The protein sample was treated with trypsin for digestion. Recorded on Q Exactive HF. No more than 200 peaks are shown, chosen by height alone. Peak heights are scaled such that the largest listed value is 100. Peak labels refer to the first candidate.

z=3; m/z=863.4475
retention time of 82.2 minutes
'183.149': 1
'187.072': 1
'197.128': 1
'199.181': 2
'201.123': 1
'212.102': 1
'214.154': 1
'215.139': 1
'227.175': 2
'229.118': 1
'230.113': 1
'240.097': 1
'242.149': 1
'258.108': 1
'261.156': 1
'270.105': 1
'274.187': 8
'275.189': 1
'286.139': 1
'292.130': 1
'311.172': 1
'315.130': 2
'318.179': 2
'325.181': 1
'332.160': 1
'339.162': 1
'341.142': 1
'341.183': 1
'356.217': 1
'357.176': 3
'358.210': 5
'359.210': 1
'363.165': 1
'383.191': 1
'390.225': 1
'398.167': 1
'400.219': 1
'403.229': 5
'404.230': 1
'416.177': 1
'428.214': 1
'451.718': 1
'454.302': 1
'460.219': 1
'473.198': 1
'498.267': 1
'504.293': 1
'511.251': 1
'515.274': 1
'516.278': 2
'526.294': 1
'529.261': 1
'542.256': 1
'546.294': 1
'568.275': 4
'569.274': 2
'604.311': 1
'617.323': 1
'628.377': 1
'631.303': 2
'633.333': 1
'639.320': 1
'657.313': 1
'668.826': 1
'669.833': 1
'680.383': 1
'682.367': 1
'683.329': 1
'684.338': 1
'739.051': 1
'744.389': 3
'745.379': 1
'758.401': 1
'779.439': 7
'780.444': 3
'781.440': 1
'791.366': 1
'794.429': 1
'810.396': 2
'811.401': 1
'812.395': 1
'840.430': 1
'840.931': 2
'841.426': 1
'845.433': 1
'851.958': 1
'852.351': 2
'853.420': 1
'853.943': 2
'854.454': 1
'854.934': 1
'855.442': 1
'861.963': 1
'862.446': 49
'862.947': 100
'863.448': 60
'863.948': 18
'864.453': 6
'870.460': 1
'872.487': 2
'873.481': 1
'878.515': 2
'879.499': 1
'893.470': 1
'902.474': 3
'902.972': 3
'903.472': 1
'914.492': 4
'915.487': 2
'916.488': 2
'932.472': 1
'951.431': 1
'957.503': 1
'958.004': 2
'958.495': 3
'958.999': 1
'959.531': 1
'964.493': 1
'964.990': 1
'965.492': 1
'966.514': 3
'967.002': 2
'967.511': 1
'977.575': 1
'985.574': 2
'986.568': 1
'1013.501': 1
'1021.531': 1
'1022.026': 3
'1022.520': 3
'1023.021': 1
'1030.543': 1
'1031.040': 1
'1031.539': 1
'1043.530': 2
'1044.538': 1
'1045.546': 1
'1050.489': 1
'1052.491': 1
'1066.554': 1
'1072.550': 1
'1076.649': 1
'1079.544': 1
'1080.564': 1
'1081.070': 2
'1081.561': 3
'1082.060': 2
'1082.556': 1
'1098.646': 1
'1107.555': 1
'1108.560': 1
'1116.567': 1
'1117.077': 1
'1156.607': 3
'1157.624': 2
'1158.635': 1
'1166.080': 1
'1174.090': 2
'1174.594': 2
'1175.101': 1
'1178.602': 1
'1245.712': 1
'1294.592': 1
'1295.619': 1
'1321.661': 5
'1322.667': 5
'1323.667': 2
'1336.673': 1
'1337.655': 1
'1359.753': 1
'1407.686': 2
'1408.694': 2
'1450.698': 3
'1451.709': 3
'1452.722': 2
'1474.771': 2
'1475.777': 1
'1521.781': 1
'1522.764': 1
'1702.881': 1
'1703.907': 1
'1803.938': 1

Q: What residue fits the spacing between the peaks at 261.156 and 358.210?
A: For a gap of 97.054, the match is proline (P), with residue mass 97.053.

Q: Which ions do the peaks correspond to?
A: 261.156 = y2, 358.210 = y3, 516.278 = y5, 631.303 = y6, 744.389 = y7, 872.487 = y8, 985.574 = y9, 1098.646 = y10, 1245.712 = y11, 1359.753 = y12, 680.383 = y12++, 1474.771 = y13, 794.429 = y14++, 1702.881 = y15, 851.958 = y15++, 1803.938 = y16, 902.474 = y16++, 966.514 = y17++, 1030.543 = y18++, 1081.070 = y19++, 1116.567 = y20++, 1174.090 = y21++, 242.149 = b3, 357.176 = b4, 428.214 = b5, 529.261 = b6, 657.313 = b7, 341.183 = y3-NH3, 498.267 = y5-H2O, 893.470 = y16-H2O++, 957.503 = y17-H2O++, 958.004 = y17-NH3++, 1021.531 = y18-H2O++, 1022.026 = y18-NH3++, 1072.550 = y19-NH3++, 339.162 = b4-H2O, 511.251 = b6-H2O, 639.320 = b7-H2O, 1107.555 = b21-NH3++, 214.154 = a3, 400.219 = a5, 863.448 = precursor+++, 286.139 = int GID, 416.177 = int DATQ, 473.198 = int QQTD, 359.210 = y3 iso1, 902.972 = y16++ iso1, 903.472 = y16++ iso2, 1022.520 = y18-NH3++ iso1, 1023.021 = y18-NH3++ iso2, 1031.040 = y18++ iso1, 1031.539 = y18++ iso2, 1117.077 = y20++ iso1, 1174.594 = y21++ iso1, 1175.101 = y21++ iso2, 1475.777 = y13 iso1

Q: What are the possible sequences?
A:
1) AGIDATQQTDIDNFLLKLDGTPNK, 99%

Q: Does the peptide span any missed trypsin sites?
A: 1 left uncut: after K17.

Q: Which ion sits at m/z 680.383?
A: That peak, m/z 680.383, is y12++: the last 12 residues (NFLLKLDGTPNK), charge 2+.